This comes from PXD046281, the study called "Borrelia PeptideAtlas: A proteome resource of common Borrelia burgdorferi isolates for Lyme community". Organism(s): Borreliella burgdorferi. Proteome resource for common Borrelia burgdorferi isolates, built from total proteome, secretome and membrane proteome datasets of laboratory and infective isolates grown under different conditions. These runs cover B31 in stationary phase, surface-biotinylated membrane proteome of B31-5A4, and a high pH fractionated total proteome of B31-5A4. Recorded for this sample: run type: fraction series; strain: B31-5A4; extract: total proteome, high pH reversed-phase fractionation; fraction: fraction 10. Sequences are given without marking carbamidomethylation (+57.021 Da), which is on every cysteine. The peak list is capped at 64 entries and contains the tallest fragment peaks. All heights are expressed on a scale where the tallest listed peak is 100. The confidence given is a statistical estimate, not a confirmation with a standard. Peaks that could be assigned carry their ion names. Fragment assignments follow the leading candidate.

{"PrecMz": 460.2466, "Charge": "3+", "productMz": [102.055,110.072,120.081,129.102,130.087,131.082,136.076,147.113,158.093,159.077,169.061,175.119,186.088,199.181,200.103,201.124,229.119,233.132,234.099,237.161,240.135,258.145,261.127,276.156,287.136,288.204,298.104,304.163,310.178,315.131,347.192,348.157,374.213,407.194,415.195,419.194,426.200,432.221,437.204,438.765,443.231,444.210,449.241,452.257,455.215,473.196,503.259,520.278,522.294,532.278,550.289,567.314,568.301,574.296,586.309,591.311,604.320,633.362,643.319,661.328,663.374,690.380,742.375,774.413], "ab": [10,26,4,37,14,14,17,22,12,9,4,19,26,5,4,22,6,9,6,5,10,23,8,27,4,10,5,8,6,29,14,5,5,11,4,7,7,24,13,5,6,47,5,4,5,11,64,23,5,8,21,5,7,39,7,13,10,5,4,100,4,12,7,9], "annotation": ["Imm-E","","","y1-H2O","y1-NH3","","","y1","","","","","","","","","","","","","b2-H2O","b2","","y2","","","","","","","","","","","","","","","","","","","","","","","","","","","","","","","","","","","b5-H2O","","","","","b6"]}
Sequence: KEKM(+15.99)QLISEEK (firm)
Modified residues: oxidation on M4
Monoisotopic mass: 1377.7174 Da
Error: +0.4 ppm
Matched intensity: 17%
Precursor neutral mass: 1377.718 Da
Order taken from the database: K1-E2, K3-L6, I7-E9